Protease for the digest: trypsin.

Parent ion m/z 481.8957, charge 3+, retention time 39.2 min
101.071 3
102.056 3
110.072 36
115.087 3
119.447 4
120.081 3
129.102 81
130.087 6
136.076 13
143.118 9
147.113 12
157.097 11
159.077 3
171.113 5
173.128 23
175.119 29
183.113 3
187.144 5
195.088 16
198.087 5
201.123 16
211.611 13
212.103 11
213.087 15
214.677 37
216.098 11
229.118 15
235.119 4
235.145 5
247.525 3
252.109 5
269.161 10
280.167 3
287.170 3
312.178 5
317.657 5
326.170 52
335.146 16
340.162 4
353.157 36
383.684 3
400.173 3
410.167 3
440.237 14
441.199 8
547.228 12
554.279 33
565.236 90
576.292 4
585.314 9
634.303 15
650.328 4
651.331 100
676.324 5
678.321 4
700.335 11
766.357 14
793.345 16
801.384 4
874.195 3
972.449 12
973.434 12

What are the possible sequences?
HGGTPDIDPNQHR
Probability: 99%

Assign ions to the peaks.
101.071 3 immonium Q
102.056 3 unknown
110.072 36 immonium H
115.087 3 unknown
119.447 4 unknown
120.081 3 unknown
129.102 81 unknown
130.087 6 unknown
136.076 13 unknown
143.118 9 unknown
147.113 12 unknown
157.097 11 unknown
159.077 3 GT internal
171.113 5 unknown
173.128 23 unknown
175.119 29 y1
183.113 3 unknown
187.144 5 unknown
195.088 16 b2
198.087 5 GGT-18 internal
201.123 16 DI-28 internal
211.611 13 unknown
212.103 11 PN internal
213.087 15 PD internal
214.677 37 unknown
216.098 11 GGT internal
229.118 15 DI internal
235.119 4 unknown
235.145 5 unknown
247.525 3 unknown
252.109 5 b3
269.161 10 unknown
280.167 3 unknown
287.170 3 unknown
312.178 5 y2
317.657 5 y5-17^2
326.170 52 y5^2
335.146 16 b4-18
340.162 4 PNQ internal
353.157 36 b4
383.684 3 y6^2
400.173 3 unknown
410.167 3 unknown
440.237 14 y3
441.199 8 PDID internal
547.228 12 b6-18
554.279 33 y4
565.236 90 b6
576.292 4 unknown
585.314 9 unknown
634.303 15 y5-17
650.328 4 a7
651.331 100 y5
676.324 5 unknown
678.321 4 b7
700.335 11 unknown
766.357 14 y6
793.345 16 b8
801.384 4 unknown
874.195 3 unknown
972.449 12 unknown
973.434 12 unknown

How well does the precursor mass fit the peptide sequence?
We calculate m/z 481.8956, so the error is +0.1 ppm.

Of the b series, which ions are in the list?
b2, b3, b4, b6, b7 and b8.